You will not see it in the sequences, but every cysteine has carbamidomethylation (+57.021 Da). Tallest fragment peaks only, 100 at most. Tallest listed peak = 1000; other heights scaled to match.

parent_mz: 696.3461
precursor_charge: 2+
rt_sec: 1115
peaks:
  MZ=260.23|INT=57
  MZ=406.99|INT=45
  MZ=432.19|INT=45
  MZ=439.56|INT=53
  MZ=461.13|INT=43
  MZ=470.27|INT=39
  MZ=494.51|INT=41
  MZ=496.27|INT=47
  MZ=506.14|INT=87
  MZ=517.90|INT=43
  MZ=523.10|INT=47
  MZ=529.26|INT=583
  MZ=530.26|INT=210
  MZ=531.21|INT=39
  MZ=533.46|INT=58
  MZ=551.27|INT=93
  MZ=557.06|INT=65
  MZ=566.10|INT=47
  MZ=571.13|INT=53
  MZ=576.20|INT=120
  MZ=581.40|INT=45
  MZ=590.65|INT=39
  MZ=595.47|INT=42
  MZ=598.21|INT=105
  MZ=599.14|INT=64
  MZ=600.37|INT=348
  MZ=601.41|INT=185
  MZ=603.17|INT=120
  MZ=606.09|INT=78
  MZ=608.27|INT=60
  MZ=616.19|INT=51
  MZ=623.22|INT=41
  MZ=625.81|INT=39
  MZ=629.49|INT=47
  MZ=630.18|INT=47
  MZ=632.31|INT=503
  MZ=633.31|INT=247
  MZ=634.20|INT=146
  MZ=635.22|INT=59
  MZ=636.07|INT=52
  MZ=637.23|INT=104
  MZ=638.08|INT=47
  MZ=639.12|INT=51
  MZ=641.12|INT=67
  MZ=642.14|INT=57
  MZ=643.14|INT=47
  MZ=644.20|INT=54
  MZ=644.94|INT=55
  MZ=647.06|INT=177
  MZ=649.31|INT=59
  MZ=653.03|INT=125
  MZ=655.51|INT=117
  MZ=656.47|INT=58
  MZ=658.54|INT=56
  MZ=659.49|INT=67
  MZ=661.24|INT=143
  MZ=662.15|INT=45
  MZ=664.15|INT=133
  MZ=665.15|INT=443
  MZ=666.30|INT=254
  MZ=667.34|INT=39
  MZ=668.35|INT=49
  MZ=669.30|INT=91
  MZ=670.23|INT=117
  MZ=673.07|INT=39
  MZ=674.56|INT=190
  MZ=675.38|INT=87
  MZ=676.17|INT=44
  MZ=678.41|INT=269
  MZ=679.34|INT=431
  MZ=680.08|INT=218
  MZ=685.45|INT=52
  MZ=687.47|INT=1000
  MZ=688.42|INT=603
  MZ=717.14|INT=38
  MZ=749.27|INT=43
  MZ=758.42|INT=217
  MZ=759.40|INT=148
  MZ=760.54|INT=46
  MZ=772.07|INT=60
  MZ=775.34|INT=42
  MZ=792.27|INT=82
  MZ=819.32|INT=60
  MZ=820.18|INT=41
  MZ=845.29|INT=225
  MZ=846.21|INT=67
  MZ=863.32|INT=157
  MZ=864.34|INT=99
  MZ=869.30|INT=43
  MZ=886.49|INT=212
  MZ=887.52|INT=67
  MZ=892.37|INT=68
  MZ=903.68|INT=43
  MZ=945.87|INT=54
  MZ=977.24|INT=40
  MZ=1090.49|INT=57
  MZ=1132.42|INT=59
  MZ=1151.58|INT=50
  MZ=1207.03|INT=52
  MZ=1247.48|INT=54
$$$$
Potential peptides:
#1 VSDGM[Oxidation]QASAPATLK (99%)
PTMs: oxidation on M5
Theoretical neutral mass: 1390.6762 Da
Explained intensity: 27%
Bonds covered: 8 of 13
Protein match: Chondroitin sulfate proteoglycan 4 (Cspg4, Q8VHY0)
Residues: 643-656
Measured neutral mass: 1390.678 Da
Order not shown by the fragments: S2-D3, G4-M5, A7-S8, A11-T12, L13-K14
Assigned peaks:
260.23: y2+
432.19: y4+
506.14: b5+
529.26: y5+
530.26: y5+ 13C
600.37: y6+
616.19: b6-H2O+
634.20: b6+
635.22: b6+ 13C
647.06: y13++
669.30: y7-H2O+
758.42: y8+
775.34: b8-NH3+
792.27: b8+
845.29: b9-H2O+
846.21: b9-H2O+ 13C
863.32: b9+
864.34: b9+ 13C
886.49: y9+
887.52: y9+ 13C
1090.49: y11+
1132.42: b12+

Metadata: The sample analysed here came from Mus musculus. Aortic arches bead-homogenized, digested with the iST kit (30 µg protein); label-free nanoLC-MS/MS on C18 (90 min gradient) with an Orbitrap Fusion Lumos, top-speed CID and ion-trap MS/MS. Recorded for this sample: material: aortic arch; genotype: Ldlr knockout; medium: high-fat diet; time: 15 weeks of treatment; treatment: control antisense oligonucleotide (ASO-CT). Protein cleavage by trypsin. MS2 spectra: CID, acquired on Orbitrap Fusion Lumos. MS2 resolution: low (0.5 m/z tolerance).